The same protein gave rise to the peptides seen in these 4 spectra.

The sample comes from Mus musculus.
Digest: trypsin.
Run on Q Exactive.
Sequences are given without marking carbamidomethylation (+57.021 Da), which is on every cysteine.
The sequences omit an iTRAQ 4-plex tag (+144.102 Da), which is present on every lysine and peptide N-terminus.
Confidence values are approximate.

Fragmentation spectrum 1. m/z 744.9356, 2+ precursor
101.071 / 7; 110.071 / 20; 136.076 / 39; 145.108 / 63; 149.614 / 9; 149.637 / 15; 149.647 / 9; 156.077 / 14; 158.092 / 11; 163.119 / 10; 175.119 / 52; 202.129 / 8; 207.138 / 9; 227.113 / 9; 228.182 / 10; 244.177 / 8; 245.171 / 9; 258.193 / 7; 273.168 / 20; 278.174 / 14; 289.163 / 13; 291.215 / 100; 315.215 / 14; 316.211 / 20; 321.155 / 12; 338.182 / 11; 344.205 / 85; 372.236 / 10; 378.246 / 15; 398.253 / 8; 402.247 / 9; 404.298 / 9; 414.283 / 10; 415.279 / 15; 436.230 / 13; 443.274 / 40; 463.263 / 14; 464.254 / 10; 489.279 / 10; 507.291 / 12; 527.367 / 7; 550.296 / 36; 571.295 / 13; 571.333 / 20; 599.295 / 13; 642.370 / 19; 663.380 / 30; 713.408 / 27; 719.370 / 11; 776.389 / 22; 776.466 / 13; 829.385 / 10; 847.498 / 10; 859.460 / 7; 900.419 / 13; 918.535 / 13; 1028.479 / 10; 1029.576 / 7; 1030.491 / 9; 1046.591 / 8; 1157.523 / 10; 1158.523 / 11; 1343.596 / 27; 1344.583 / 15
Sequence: GAAVQAAILSGDK, 0.99
Marked peaks:
101.071 / 7 "imm Q"; 110.071 / 20 "unassigned"; 136.076 / 39 "unassigned"; 145.108 / 63 "tag ion"; 149.614 / 9 "unassigned"; 149.637 / 15 "unassigned"; 149.647 / 9 "unassigned"; 156.077 / 14 "unassigned"; 158.092 / 11 "unassigned"; 163.119 / 10 "unassigned"; 175.119 / 52 "unassigned"; 202.129 / 8 "b1"; 207.138 / 9 "unassigned"; 227.113 / 9 "unassigned"; 228.182 / 10 "unassigned"; 244.177 / 8 "unassigned"; 245.171 / 9 "a2"; 258.193 / 7 "unassigned"; 273.168 / 20 "b2"; 278.174 / 14 "unassigned"; 289.163 / 13 "unassigned"; 291.215 / 100 "y1"; 315.215 / 14 "unassigned"; 316.211 / 20 "a3"; 321.155 / 12 "unassigned"; 338.182 / 11 "unassigned"; 344.205 / 85 "b3"; 372.236 / 10 "unassigned"; 378.246 / 15 "unassigned"; 398.253 / 8 "unassigned"; 402.247 / 9 "unassigned"; 404.298 / 9 "unassigned"; 414.283 / 10 "unassigned"; 415.279 / 15 "a4"; 436.230 / 13 "unassigned"; 443.274 / 40 "b4"; 463.263 / 14 "y3"; 464.254 / 10 "unassigned"; 489.279 / 10 "unassigned"; 507.291 / 12 "unassigned"; 527.367 / 7 "unassigned"; 550.296 / 36 "y4"; 571.295 / 13 "unassigned"; 571.333 / 20 "b5"; 599.295 / 13 "unassigned"; 642.370 / 19 "b6"; 663.380 / 30 "y5"; 713.408 / 27 "b7"; 719.370 / 11 "unassigned"; 776.389 / 22 "unassigned"; 776.466 / 13 "y6"; 829.385 / 10 "unassigned"; 847.498 / 10 "y7"; 859.460 / 7 "unassigned"; 900.419 / 13 "unassigned"; 918.535 / 13 "y8"; 1028.479 / 10 "unassigned"; 1029.576 / 7 "y9-NH3"; 1030.491 / 9 "unassigned"; 1046.591 / 8 "y9"; 1157.523 / 10 "unassigned"; 1158.523 / 11 "unassigned"; 1343.596 / 27 "unassigned"; 1344.583 / 15 "unassigned"

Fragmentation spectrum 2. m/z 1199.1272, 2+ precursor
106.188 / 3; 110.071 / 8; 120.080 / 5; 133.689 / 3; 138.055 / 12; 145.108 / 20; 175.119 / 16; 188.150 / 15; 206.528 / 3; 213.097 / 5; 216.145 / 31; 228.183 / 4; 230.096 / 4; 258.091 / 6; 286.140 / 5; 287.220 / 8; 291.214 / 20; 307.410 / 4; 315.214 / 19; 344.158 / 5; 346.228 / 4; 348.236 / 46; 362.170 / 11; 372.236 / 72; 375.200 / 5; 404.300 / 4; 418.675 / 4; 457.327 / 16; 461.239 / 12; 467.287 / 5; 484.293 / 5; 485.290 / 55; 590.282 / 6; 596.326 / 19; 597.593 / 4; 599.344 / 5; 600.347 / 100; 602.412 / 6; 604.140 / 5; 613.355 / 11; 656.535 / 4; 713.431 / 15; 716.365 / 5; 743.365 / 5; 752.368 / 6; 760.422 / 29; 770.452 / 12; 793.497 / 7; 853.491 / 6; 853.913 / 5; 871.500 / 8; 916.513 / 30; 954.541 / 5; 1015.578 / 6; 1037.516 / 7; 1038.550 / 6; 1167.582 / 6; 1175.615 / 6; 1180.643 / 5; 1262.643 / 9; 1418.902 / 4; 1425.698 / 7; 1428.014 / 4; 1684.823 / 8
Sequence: AVGIDLGTTYSCVGVFQHGK, 0.99
Marked peaks:
106.188 / 3 "unassigned"; 110.071 / 8 "imm H"; 120.080 / 5 "imm F"; 133.689 / 3 "unassigned"; 138.055 / 12 "unassigned"; 145.108 / 20 "tag ion"; 175.119 / 16 "unassigned"; 188.150 / 15 "a1"; 206.528 / 3 "unassigned"; 213.097 / 5 "unassigned"; 216.145 / 31 "b1"; 228.183 / 4 "unassigned"; 230.096 / 4 "unassigned"; 258.091 / 6 "unassigned"; 286.140 / 5 "GID internal"; 287.220 / 8 "a2"; 291.214 / 20 "y1"; 307.410 / 4 "unassigned"; 315.214 / 19 "b2"; 344.158 / 5 "unassigned"; 346.228 / 4 "unassigned"; 348.236 / 46 "y2"; 362.170 / 11 "unassigned"; 372.236 / 72 "b3"; 375.200 / 5 "VFQ internal"; 404.300 / 4 "unassigned"; 418.675 / 4 "unassigned"; 457.327 / 16 "unassigned"; 461.239 / 12 "unassigned"; 467.287 / 5 "y3-H2O"; 484.293 / 5 "unassigned"; 485.290 / 55 "y3"; 590.282 / 6 "unassigned"; 596.326 / 19 "y4-NH3"; 597.593 / 4 "unassigned"; 599.344 / 5 "unassigned"; 600.347 / 100 "b5"; 602.412 / 6 "unassigned"; 604.140 / 5 "unassigned"; 613.355 / 11 "y4"; 656.535 / 4 "unassigned"; 713.431 / 15 "b6"; 716.365 / 5 "unassigned"; 743.365 / 5 "unassigned"; 752.368 / 6 "unassigned"; 760.422 / 29 "y5"; 770.452 / 12 "b7"; 793.497 / 7 "unassigned"; 853.491 / 6 "b8-H2O"; 853.913 / 5 "unassigned"; 871.500 / 8 "b8"; 916.513 / 30 "y7"; 954.541 / 5 "b9-H2O"; 1015.578 / 6 "y8"; 1037.516 / 7 "unassigned"; 1038.550 / 6 "unassigned"; 1167.582 / 6 "unassigned"; 1175.615 / 6 "y9"; 1180.643 / 5 "unassigned"; 1262.643 / 9 "y10"; 1418.902 / 4 "unassigned"; 1425.698 / 7 "y11"; 1428.014 / 4 "unassigned"; 1684.823 / 8 "y14"

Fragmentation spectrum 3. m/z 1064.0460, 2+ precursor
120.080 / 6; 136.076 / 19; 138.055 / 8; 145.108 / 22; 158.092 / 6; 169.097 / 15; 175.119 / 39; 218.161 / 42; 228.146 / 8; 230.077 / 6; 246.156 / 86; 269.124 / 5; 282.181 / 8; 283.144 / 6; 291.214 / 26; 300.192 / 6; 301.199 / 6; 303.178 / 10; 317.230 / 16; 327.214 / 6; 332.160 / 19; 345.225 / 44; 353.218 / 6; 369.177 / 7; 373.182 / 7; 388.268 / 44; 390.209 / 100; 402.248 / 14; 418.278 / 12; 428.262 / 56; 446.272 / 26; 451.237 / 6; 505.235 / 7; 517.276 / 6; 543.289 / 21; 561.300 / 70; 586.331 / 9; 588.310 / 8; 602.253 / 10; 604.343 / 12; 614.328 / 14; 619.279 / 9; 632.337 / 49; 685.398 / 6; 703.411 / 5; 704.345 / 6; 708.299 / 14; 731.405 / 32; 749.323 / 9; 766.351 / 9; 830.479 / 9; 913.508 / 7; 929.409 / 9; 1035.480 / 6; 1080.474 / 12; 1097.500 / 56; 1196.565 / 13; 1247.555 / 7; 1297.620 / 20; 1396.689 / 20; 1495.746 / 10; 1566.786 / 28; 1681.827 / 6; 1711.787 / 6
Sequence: TVTN[Deamidated]AVVTVPAYFNDSQR, 0.99
Marked peaks:
120.080 / 6 "imm F"; 136.076 / 19 "imm Y"; 138.055 / 8 "unassigned"; 145.108 / 22 "tag ion"; 158.092 / 6 "y1-NH3"; 169.097 / 15 "PA internal"; 175.119 / 39 "y1"; 218.161 / 42 "a1"; 228.146 / 8 "unassigned"; 230.077 / 6 "ND internal"; 246.156 / 86 "b1"; 269.124 / 5 "unassigned"; 282.181 / 8 "VVT-H2O internal"; 283.144 / 6 "unassigned"; 291.214 / 26 "unassigned"; 300.192 / 6 "VVT internal"; 301.199 / 6 "unassigned"; 303.178 / 10 "y2"; 317.230 / 16 "a2"; 327.214 / 6 "b2-H2O"; 332.160 / 19 "PAY internal"; 345.225 / 44 "b2"; 353.218 / 6 "unassigned"; 369.177 / 7 "unassigned"; 373.182 / 7 "y3-NH3"; 388.268 / 44 "unassigned"; 390.209 / 100 "y3"; 402.248 / 14 "unassigned"; 418.278 / 12 "a3"; 428.262 / 56 "b3-H2O"; 446.272 / 26 "b3"; 451.237 / 6 "unassigned"; 505.235 / 7 "y4"; 517.276 / 6 "unassigned"; 543.289 / 21 "b4-H2O"; 561.300 / 70 "b4"; 586.331 / 9 "unassigned"; 588.310 / 8 "unassigned"; 602.253 / 10 "y5-NH3"; 604.343 / 12 "a5"; 614.328 / 14 "b5-H2O"; 619.279 / 9 "y5"; 632.337 / 49 "b5"; 685.398 / 6 "unassigned"; 703.411 / 5 "a6"; 704.345 / 6 "unassigned"; 708.299 / 14 "PAYFND internal"; 731.405 / 32 "b6"; 749.323 / 9 "y6-NH3"; 766.351 / 9 "y6"; 830.479 / 9 "b7"; 913.508 / 7 "b8-H2O"; 929.409 / 9 "y7"; 1035.480 / 6 "unassigned"; 1080.474 / 12 "y9-NH3"; 1097.500 / 56 "y9"; 1196.565 / 13 "y10"; 1247.555 / 7 "unassigned"; 1297.620 / 20 "y11"; 1396.689 / 20 "y12"; 1495.746 / 10 "y13"; 1566.786 / 28 "y14"; 1681.827 / 6 "y15"; 1711.787 / 6 "unassigned"

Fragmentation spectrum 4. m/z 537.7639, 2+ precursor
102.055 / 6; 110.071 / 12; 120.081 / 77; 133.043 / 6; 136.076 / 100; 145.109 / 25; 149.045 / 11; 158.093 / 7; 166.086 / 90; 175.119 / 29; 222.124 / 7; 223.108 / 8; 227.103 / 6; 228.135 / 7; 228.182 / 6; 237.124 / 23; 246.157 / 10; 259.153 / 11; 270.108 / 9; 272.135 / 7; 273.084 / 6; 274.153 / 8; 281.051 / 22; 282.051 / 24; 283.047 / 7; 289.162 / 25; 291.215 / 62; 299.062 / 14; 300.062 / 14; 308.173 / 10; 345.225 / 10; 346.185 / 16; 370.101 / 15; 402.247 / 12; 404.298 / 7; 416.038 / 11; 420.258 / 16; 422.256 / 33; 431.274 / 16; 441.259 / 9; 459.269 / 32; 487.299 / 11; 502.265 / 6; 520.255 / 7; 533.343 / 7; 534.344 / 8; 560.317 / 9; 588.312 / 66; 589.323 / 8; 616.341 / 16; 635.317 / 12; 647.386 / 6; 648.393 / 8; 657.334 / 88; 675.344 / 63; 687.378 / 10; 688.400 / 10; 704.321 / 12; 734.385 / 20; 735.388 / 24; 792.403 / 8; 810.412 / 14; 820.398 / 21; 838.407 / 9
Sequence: NSLESYAF, 0.99
Marked peaks:
102.055 / 6 "imm E"; 110.071 / 12 "unassigned"; 120.081 / 77 "imm F"; 133.043 / 6 "unassigned"; 136.076 / 100 "imm Y"; 145.109 / 25 "tag ion"; 149.045 / 11 "unassigned"; 158.093 / 7 "unassigned"; 166.086 / 90 "y1"; 175.119 / 29 "unassigned"; 222.124 / 7 "unassigned"; 223.108 / 8 "unassigned"; 227.103 / 6 "unassigned"; 228.135 / 7 "unassigned"; 228.182 / 6 "unassigned"; 237.124 / 23 "y2"; 246.157 / 10 "unassigned"; 259.153 / 11 "b1"; 270.108 / 9 "unassigned"; 272.135 / 7 "unassigned"; 273.084 / 6 "unassigned"; 274.153 / 8 "unassigned"; 281.051 / 22 "unassigned"; 282.051 / 24 "unassigned"; 283.047 / 7 "unassigned"; 289.162 / 25 "unassigned"; 291.215 / 62 "unassigned"; 299.062 / 14 "unassigned"; 300.062 / 14 "unassigned"; 308.173 / 10 "unassigned"; 345.225 / 10 "unassigned"; 346.185 / 16 "b2"; 370.101 / 15 "unassigned"; 402.247 / 12 "unassigned"; 404.298 / 7 "unassigned"; 416.038 / 11 "unassigned"; 420.258 / 16 "unassigned"; 422.256 / 33 "unassigned"; 431.274 / 16 "a3"; 441.259 / 9 "b3-H2O"; 459.269 / 32 "b3"; 487.299 / 11 "unassigned"; 502.265 / 6 "unassigned"; 520.255 / 7 "unassigned"; 533.343 / 7 "unassigned"; 534.344 / 8 "unassigned"; 560.317 / 9 "a4"; 588.312 / 66 "b4"; 589.323 / 8 "unassigned"; 616.341 / 16 "unassigned"; 635.317 / 12 "unassigned"; 647.386 / 6 "unassigned"; 648.393 / 8 "unassigned"; 657.334 / 88 "b5-H2O"; 675.344 / 63 "b5"; 687.378 / 10 "unassigned"; 688.400 / 10 "unassigned"; 704.321 / 12 "unassigned"; 734.385 / 20 "unassigned"; 735.388 / 24 "unassigned"; 792.403 / 8 "unassigned"; 810.412 / 14 "a6"; 820.398 / 21 "b6-H2O"; 838.407 / 9 "b6"

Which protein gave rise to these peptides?
Heat shock cognate 71 kDa protein (Hspa8, P63017).

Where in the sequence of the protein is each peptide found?
AVGIDLGTTYSCVGVFQHGK (6-25), TVTNAVVTVPAYFNDSQR (138-155), GAAVQAAILSGDK (372-384), NSLESYAF (540-547).

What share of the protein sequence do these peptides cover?
59 of 646 residues, which is 9%.